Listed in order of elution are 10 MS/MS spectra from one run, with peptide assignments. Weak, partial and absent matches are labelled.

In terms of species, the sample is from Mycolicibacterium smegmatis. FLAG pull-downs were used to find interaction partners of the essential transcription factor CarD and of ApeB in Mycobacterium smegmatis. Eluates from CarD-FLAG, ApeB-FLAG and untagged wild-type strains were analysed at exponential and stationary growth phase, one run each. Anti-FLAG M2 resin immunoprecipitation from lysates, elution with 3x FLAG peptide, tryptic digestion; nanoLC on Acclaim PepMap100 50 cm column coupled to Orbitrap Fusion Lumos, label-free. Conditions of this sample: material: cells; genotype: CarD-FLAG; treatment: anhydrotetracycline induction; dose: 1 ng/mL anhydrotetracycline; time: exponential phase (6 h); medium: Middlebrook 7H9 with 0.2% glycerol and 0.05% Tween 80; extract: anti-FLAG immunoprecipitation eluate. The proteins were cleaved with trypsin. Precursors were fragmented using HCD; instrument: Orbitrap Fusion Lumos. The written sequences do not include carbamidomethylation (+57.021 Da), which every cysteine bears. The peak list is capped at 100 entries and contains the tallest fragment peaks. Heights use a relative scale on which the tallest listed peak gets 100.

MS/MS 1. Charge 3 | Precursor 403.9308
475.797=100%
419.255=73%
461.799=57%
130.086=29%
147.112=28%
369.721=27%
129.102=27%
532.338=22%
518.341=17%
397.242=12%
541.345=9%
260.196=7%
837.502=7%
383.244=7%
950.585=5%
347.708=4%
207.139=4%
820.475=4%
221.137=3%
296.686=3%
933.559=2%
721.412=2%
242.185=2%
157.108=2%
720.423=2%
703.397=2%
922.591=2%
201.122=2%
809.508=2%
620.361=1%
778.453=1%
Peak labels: y1-H2O 129.10, y1-NH3 130.09, y1 147.11, b2++ 157.11, internal VT 201.12, b3++ 221.14, y2-H2O 242.19, y2 260.20, b6++ 369.72, internal PVTV 397.24, b7++ 419.26, b8++ 475.80, b9++ 532.34, b5-NH3 620.36, b6-H2O 720.42, b6-NH3 721.41, a7 809.51, b7-NH3 820.48, b7 837.50, a8 922.59, b8-NH3 933.56, b8 950.59
Likeliest peptide: RRQPVTVLLK [secure]
Backbone bonds with an ion: 6 of 9
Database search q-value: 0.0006
Protein: DNA-directed RNA polymerase subunit beta (rpoB, P60281)
Observed mass: 1208.771 Da

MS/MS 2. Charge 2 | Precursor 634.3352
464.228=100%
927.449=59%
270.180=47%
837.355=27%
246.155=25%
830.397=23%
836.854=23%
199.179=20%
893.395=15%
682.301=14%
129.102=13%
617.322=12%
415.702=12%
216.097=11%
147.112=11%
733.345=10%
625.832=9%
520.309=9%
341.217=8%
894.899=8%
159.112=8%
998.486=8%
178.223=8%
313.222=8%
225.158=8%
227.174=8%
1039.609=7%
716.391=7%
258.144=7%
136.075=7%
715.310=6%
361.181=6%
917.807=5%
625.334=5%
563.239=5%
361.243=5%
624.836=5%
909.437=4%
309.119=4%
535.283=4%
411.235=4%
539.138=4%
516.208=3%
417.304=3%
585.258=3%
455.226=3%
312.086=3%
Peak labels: a2 129.10, y2 246.16, internal GIS 258.14, b3 270.18, a4 313.22, b4 341.22, y3 361.18, y8++ 415.70, y9-H2O++ 455.23, y9++ 464.23, y5 563.24, p-H2O++ 625.33, y7 733.35, y8 830.40, y9-H2O 909.44, y9 927.45, y10 998.49
Likeliest peptide: GVLAPPGISDDAR [secure]
Backbone bonds with an ion: 7 of 12
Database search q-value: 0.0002
Observed mass: 1266.656 Da

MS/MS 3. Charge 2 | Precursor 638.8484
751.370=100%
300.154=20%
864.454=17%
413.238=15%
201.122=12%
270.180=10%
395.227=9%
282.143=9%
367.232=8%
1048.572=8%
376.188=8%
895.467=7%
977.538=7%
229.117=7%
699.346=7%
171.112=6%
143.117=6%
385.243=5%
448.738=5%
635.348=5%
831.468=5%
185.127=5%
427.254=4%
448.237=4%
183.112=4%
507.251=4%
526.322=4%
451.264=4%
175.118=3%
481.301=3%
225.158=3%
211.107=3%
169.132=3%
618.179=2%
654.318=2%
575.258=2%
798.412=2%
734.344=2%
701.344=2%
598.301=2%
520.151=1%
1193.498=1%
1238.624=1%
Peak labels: y1 175.12, internal AL 185.13, a2 201.12, b2-H2O 211.11, b2 229.12, b3-H2O 282.14, b3 300.15, y7++ 376.19, a4 385.24, b4-H2O 395.23, b4 413.24, y5 507.25, b5 526.32, y6 654.32, y7-NH3 734.34, y7 751.37, y8 864.45, y9 977.54, y10 1048.57
Likeliest peptide: EVALLPFGSSTR [secure]
Backbone bonds with an ion: 7 of 11
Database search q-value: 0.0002
Protein: Small ribosomal subunit protein bS18B (rpsR2, A0R7F7)
Observed mass: 1275.682 Da
Probable second peptide in the scan: GLVVSSDDDEPVTM(ox)YLR/3 at m/z 637.97, with b2 171.11, b3 270.18, y3 451.26, y4 598.30, y5 699.35, y6 798.41, y7 895.47

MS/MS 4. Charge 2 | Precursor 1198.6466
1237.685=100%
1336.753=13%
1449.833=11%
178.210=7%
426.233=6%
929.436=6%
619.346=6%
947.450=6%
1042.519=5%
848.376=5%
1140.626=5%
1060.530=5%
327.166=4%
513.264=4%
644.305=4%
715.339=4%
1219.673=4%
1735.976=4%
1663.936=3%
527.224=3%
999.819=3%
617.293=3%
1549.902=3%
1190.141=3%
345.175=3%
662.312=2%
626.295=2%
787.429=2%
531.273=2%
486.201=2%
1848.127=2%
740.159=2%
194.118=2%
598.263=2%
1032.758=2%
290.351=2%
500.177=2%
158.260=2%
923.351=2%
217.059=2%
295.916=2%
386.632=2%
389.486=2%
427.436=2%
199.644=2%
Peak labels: b4-H2O 327.17, b4 345.18, b5-H2O 426.23, b6-H2O 513.26, b6 531.27, b7-H2O 644.31, b7 662.31, b8-H2O 715.34, y6 787.43, b9 848.38, b10-H2O 929.44, b10 947.45, b11-H2O 1042.52, b11 1060.53, y9 1140.63, p-NH3++ 1190.14, y10-H2O 1219.67, y10 1237.69, y11 1336.75, y12 1449.83, y14 1663.94
Likeliest peptide: SGVTVSMADVLVPPQKQEILER [probable]
Backbone bonds with an ion: 10 of 21
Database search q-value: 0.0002
Protein: DNA-directed RNA polymerase subunit beta' (rpoC, A0QS66)
Observed mass: 2395.279 Da

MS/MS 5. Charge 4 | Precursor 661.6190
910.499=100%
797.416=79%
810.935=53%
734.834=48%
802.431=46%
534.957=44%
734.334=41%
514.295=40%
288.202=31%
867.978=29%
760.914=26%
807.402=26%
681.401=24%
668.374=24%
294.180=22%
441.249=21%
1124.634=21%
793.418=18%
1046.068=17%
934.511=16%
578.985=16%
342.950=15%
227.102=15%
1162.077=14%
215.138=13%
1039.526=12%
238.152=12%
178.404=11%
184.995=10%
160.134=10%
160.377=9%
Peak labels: internal TL 215.14, internal EP 227.10, y2 294.18, y3 441.25, y5 668.37, b6 681.40, y6 797.42, b15++ 810.94, y7 910.50, y9 1124.63
Likeliest peptide: KLRPGEPPTKESAQTLLENLFFK [probable]
Backbone bonds with an ion: 8 of 22
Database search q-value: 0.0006
Protein: DNA-directed RNA polymerase subunit beta (rpoB, P60281)
Observed mass: 2642.447 Da

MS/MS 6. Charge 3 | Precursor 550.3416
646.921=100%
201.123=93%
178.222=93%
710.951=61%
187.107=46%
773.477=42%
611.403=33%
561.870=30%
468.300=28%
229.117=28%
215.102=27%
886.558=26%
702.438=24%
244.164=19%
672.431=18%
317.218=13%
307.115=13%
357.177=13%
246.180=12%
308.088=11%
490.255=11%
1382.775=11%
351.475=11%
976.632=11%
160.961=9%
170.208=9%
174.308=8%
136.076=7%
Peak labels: a2 201.12, b2 229.12, y2 246.18, y3 317.22, b3 357.18, y11++ 561.87, y12++ 611.40, y13++ 646.92, y14-NH3++ 702.44, y14++ 710.95
Likeliest peptide: DLQAVAALRPILAAVK [probable]
Backbone bonds with an ion: 6 of 15
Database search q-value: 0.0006
Protein: Dihydroorotate dehydrogenase (quinone) (pyrD, A0QZY9)
Observed mass: 1648.003 Da

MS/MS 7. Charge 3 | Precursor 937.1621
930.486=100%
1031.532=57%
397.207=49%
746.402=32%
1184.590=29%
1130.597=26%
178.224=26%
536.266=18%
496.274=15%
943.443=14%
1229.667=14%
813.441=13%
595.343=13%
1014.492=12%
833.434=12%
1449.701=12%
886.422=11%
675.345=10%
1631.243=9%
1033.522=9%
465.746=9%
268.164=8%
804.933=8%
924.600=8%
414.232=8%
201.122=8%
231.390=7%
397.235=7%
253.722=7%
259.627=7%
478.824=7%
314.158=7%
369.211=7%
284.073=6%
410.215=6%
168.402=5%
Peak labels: y2-NH3 201.12, internal PGL 268.16, b4-NH3 397.21, b4 414.23, y10++ 465.75, internal PGLEV 496.27, y6 536.27, internal PGLEVV 595.34, y8 746.40, y17++ 813.44, y9 833.43, y10 930.49, b8 943.44, y11 1031.53, y12 1130.60, b10 1184.59, y13 1229.67
Likeliest peptide: GIKDWDDLLQPGLEVVTPSPLSSGSAK [probable]
Backbone bonds with an ion: 10 of 26
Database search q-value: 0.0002
Protein: Sulfate-binding protein (MSMEG_4533, A0R0W7)
Observed mass: 2808.464 Da

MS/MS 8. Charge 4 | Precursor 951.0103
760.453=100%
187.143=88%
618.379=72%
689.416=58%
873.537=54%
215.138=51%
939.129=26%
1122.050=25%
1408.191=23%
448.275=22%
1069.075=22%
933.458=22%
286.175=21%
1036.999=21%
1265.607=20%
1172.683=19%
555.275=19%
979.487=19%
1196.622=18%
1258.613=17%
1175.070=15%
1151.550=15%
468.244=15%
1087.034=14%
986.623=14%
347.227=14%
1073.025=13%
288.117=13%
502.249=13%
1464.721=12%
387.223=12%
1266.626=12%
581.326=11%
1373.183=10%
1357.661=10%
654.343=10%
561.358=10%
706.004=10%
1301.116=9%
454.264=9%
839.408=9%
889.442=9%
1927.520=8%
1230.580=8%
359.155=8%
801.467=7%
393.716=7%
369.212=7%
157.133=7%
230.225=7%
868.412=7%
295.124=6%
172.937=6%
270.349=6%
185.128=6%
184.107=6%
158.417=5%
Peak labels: internal LA-CO 157.13, internal LA 185.13, a2 187.14, b2 215.14, b3 286.18, internal ATD 288.12, y3 347.23, internal ATDA 359.16, b4-H2O 369.21, b4 387.22, y4 448.28, internal PAIDA 468.24, b5 502.25, b6-H2O 555.28, y5 561.36, internal PAIDAL 581.33, y6 618.38, b7-H2O 654.34, y7 689.42, y8 760.45, b25+++ 839.41, y9 873.54, b28+++ 939.13, y10 986.62, y12 1172.68, b25++ 1258.61, b28++ 1408.19, b29++ 1464.72
Likeliest peptide: TLATDAVDANGNVIIERGHDLGDPAIDALLAAGITTVK [probable]
Backbone bonds with an ion: 14 of 37
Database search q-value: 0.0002
Protein: DNA-directed RNA polymerase subunit beta' (rpoC, A0QS66)
Observed mass: 3800.012 Da

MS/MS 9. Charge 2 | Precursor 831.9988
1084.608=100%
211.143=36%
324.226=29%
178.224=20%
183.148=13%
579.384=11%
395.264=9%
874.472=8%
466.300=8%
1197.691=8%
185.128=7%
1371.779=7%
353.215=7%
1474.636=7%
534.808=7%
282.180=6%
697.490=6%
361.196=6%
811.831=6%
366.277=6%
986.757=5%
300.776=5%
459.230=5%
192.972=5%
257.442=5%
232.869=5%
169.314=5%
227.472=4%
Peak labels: internal PL-CO 183.15, b2 185.13, internal PL 211.14, internal APL 282.18, internal PLL 324.23, b4 353.22, y2 361.20, internal APLL 395.26, b5 466.30, b6 579.38, y7 874.47, y9 1084.61, y10 1197.69
Likeliest peptide: LAAPLLPLATEVIWR [probable]
Backbone bonds with an ion: 6 of 14
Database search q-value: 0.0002
Protein: Isoleucine--tRNA ligase (ileS, A0QX46)
Observed mass: 1661.983 Da

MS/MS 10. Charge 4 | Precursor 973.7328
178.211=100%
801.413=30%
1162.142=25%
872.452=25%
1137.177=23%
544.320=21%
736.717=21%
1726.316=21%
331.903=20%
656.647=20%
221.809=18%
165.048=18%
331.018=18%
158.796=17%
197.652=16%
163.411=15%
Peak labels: y6 544.32, y9 801.41, y10 872.45
Likeliest peptide: ECVLGSALSPYTPAFDIQQACGTGLQAAIAAADGIAAGR [uncertain]
Observed mass: 3890.902 Da